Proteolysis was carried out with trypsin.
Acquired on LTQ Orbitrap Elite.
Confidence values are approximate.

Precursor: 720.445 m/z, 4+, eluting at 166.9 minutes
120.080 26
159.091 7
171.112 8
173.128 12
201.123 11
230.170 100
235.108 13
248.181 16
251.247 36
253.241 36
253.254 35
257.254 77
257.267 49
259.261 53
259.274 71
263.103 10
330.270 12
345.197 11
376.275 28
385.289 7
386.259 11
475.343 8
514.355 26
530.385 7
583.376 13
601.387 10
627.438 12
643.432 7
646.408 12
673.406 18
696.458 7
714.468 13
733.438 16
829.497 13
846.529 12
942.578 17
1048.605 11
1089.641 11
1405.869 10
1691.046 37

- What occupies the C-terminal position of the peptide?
  That is lysine (K).

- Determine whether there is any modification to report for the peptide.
  Yes, this peptide carries a TMT 6/10/11-plex tag on K4, a TMT 6/10/11-plex tag on K13 and a TMT 6/10/11-plex tag on K21.

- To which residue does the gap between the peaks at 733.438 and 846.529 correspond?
  The two peaks differ by 113.091; this matches leucine or isoleucine (L/I), residue mass 113.084.

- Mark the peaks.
  376.275 y1 +K(tmt); 475.343 y2 +V; 646.408 y4 +GN; 733.438 y5 +S; 846.529 y6 +L; 1048.605 y8 +TT; 1405.869 y9 +K(tmt); 1691.046 y12 +TAL; 171.112 b2 +LG; 627.438 b4 +VK(tmt); 714.468 b5 +S; 942.578 b7 +ID; 1089.641 b8 +F; 829.497 y6-NH3; 696.458 b5-H2O; 514.355 int. GVK(tmt); 601.387 int. GVK(tmt)S; 643.432 int. TALK(tmt); 673.406 int. K(tmt)SID; 120.080 F immonium; 230.170 intact tag

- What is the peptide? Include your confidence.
  LGVK(tmt)SIDFVTALK(tmt)TTLSGNVK(tmt) 0.99

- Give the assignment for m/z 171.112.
  m/z 171.112 corresponds to b2, i.e. the first 2 residues (LG), charge 1+.

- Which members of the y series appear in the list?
  y1, y2, y4, y5, y6, y8, y9 and y12.

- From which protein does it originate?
  Uncharacterized protein (MGAL_10B092382B, A0A8B6HP92), residues 897 to 917.

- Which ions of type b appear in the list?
  b2, b4, b5, b7 and b8.